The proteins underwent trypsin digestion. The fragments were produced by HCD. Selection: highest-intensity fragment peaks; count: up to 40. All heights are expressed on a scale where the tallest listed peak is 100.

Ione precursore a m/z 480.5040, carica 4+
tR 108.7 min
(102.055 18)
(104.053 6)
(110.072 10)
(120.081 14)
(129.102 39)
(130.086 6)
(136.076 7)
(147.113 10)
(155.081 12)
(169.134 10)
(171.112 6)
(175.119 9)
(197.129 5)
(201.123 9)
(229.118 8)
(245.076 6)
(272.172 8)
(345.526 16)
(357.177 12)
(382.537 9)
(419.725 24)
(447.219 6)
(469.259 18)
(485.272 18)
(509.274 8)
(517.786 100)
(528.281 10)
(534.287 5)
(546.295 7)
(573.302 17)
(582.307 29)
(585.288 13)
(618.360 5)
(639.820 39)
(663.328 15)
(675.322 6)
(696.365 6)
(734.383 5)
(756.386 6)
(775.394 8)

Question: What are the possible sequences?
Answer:
1. [+43.0058]-KPTSALDEPVSHWRPR: 0.99

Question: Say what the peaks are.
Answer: 175.119 y1 | 272.172 y2 | 419.725 y6^2+ | 469.259 y7^2+ | 517.786 y8^2+ | 345.526 y8^3+ | 582.307 y9^2+ | 639.820 y10^2+ | 696.365 y11^2+ | 775.394 y13^2+ | 528.281 b5 | 756.386 b7 | 734.383 y5-NH3 | 509.274 y8-NH3^2+ | 573.302 y9-H2O^2+ | 169.134 internal-PV-CO | 197.129 internal-PV | 201.123 internal-LD-CO | 229.118 internal-LD | 245.076 internal-DE | 357.177 internal-PTSA | 585.288 internal-PTSALD | 102.055 immonium E | 110.072 immonium H

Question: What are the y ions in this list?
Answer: y1, y2, y6, y7, y8, y9, y10, y11 and y13.

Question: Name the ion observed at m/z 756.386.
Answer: The m/z 756.386 peak is b7, meaning the first 7 residues (KPTSALD), charge 1+.

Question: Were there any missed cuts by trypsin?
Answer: No, none.